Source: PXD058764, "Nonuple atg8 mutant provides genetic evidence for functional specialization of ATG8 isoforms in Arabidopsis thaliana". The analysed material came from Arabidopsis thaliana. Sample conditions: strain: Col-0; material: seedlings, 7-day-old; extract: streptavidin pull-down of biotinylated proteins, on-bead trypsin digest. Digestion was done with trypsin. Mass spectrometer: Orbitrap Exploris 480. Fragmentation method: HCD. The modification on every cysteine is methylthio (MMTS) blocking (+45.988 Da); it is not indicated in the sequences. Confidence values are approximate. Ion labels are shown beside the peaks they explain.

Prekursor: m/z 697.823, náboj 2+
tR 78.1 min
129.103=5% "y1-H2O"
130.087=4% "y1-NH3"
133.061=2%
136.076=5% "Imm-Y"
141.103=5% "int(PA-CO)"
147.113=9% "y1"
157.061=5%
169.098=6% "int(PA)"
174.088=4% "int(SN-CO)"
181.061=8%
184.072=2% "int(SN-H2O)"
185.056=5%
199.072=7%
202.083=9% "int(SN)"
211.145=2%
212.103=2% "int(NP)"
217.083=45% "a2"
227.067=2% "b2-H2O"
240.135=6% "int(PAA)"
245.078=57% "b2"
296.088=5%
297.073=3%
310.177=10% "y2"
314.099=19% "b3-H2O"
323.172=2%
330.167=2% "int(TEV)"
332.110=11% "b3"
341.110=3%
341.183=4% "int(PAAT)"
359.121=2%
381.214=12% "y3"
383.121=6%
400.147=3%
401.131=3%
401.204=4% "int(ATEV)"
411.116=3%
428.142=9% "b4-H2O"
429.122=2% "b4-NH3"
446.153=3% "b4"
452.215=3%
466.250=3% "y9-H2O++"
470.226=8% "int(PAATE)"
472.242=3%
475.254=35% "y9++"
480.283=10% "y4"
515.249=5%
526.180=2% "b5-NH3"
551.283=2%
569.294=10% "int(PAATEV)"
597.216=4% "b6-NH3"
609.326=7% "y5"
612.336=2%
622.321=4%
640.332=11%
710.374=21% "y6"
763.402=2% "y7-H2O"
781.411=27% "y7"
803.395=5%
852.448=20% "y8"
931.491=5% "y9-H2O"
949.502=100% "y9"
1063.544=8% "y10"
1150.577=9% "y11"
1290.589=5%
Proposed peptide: DESNPAATEVAYK [99%]
PTMs: none
Explained intensity: 84%
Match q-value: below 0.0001
Termini: one end was not made by the enzyme
Residues the ladder does not order: D1-E2